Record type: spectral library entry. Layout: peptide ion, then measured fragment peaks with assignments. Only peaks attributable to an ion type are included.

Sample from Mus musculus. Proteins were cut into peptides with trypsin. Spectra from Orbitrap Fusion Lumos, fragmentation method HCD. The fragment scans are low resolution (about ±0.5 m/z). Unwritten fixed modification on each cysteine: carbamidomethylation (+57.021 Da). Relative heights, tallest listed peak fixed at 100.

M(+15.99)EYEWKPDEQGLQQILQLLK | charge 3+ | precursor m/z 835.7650
[147.02] 92 y1
[249.12] 45 a2
[277.06] 54 b2
[373.22] 43 y3
[440.10] 65 b3
[501.23] 68 y4
[569.16] 69 b4
[614.32] 48 y5
[705.24] 44 b11^2+
[727.33] 43 y6
[755.30] 60 b5
[811.81] 32 y14^2+
[855.48] 76 y7
[876.35] 38 y15^2+
[966.50] 49 y8-NH3
[983.55] 100 y8
[984.70] 38 y8 13C
[1024.48] 34 y17-H2O^2+
[1033.48] 32 y17^2+
[1096.58] 35 y9
[1106.53] 33 y18-NH3^2+ or y18-H2O^2+
[1115.54] 64 y18^2+
[1153.63] 41 y10
How sure: high